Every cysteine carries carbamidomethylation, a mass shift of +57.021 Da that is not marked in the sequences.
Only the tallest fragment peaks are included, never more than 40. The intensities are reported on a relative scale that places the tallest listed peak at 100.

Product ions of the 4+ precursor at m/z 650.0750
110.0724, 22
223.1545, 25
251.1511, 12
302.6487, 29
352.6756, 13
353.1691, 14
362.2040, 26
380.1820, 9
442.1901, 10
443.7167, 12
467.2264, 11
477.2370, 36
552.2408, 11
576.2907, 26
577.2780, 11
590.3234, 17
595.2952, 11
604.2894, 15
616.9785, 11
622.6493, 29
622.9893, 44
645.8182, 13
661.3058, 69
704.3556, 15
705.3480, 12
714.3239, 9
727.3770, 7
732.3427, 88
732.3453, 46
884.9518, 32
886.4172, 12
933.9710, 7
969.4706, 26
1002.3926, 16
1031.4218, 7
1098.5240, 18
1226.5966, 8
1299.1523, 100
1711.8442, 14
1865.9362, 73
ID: HLESHGAPGPSTSLKENQHLDSQK
Confidence: 99%
Mods: none
Theoretical neutral mass: 2596.2630 Da
Precursor error: +3.0 ppm
Explained intensity: 72%
Backbone bonds with an ion: 14 of 23
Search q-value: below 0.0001
Organism: Sus scrofa
Residues whose order the peaks leave open: H1-L2, E3-S4, P10-L14, N17-Q18, S22-K24
Assignments: 362.2040 [y(3)]; 477.2370 [y(4)]; 590.3234 [y(5)]; 727.3770 [y(6)]; 969.4706 [y(8)]; 1098.5240 [y(9)]; 1226.5966 [y(10)]; 1711.8442 [y(15)]; 884.9518 [y(16)++]; 1865.9362 [y(17)]; 622.6493 [y(17)+++]; 251.1511 [b(2)]; 467.2264 [b(4)]; 604.2894 [b(5)]; 302.6487 [b(5)++]; 661.3058 [b(6)]; 732.3427 [b(7)]; 886.4172 [b(9)]; 443.7167 [b(9)++]; 705.3480 [y(12)-NH3++]; 714.3239 [b(7)-H2O]; 577.2780 [b(12)-H2O++]; 223.1545 [a(2)]; 576.2907 [a(5)]; 645.8182 [parent-NH3++++]; 110.0724 [imm. H]; 622.9893 [y(17)+++ 13C]

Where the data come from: Material from Sus scrofa domesticus was analysed. Sperm pellets extracted in urea/thiourea/CHAPS buffer, cleaned by 1D SDS-PAGE, in-gel trypsin digestion; nanoLC C18 180 min gradient on TripleTOF 5600, data-dependent acquisition for the spectral library and SWATH for quantification. Sample details: material: spermatozoa. Digestion of the proteins employed trypsin. Instrument | TripleTOF 5600.